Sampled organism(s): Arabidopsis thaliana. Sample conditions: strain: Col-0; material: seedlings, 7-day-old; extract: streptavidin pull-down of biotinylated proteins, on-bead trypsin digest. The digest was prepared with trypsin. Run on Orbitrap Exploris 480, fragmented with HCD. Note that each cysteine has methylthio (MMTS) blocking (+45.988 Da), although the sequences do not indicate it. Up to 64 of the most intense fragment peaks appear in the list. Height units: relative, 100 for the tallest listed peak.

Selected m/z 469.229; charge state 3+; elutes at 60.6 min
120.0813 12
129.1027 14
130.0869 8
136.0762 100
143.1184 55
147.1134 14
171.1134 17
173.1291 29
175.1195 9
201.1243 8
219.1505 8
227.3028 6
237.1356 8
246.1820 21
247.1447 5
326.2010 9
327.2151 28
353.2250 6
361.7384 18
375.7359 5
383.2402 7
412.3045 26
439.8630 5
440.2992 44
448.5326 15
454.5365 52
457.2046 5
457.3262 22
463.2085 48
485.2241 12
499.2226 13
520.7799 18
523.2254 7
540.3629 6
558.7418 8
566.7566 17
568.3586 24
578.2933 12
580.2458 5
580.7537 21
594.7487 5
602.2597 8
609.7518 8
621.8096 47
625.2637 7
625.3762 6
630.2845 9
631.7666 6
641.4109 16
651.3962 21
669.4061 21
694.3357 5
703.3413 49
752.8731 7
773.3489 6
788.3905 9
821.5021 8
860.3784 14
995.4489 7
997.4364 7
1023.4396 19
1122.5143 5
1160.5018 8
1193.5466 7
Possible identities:
* YSDADRDSLHVK: firm, 99%
Mods: none
Matched intensity: 34%
Bond coverage: 6 of 11
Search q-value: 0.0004
Peptide ends: one end was not made by the enzyme
Stretches of unproven order: A4-L9
Peak identities: {"Y immonium": 136.0762, "p²⁺": 703.3413, "y11²⁺": 621.8096, "b10²⁺": 580.7537, "y2": 246.1820, "b9": 1023.4396, "y9²⁺": 520.7799, "y1": 147.1134, "y1-H2O": 129.1027, "y10²⁺": 578.2933, "b11²⁺": 630.2845, "b10": 1160.5018, "y1-NH3": 130.0869, "a9": 995.4489, "y3": 383.2402}